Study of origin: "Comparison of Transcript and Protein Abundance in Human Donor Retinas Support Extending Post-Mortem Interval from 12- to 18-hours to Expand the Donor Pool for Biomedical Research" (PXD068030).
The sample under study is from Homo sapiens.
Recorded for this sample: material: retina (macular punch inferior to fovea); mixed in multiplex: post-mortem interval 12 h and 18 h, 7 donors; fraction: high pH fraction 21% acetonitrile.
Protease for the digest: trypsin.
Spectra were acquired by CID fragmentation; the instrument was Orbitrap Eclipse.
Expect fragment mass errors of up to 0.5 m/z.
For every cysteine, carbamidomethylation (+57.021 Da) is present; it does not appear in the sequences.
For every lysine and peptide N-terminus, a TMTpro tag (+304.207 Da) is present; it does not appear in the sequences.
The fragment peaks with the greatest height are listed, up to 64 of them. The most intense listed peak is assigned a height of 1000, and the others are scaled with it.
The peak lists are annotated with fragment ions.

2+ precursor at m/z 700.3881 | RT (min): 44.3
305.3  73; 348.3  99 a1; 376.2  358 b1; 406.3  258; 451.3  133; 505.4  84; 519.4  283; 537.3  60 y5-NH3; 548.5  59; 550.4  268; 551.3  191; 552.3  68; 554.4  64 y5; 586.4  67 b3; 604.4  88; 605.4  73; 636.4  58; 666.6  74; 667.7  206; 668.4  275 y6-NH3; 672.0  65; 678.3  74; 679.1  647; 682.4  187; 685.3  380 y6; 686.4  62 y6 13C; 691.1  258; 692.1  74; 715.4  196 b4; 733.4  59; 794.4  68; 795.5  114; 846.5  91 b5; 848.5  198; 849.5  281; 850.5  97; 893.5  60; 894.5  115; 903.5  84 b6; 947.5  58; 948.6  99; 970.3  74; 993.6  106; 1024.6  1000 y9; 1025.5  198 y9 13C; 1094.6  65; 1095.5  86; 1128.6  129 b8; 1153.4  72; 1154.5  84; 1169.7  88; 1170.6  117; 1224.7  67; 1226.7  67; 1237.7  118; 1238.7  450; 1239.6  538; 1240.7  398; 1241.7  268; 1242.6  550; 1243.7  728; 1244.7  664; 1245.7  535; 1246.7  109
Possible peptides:
1) APLEMGPQPR, 0.99
Modified residues: only the fixed ones
Molecular formula: C55[13C]7H103N15[15N]2O17S
Theoretical neutral mass: 1398.7614 Da
Matched intensity: 24%
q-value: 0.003
Source protein: S-arrestin (SAG, P10523)
Protein positions: 184-193
Protein's organism: Homo sapiens
Precursor neutral mass: 1398.762 Da
Termini: one end was not made by the enzyme
Residues the ladder does not order: P2-L3, P7-Q8, P9-R10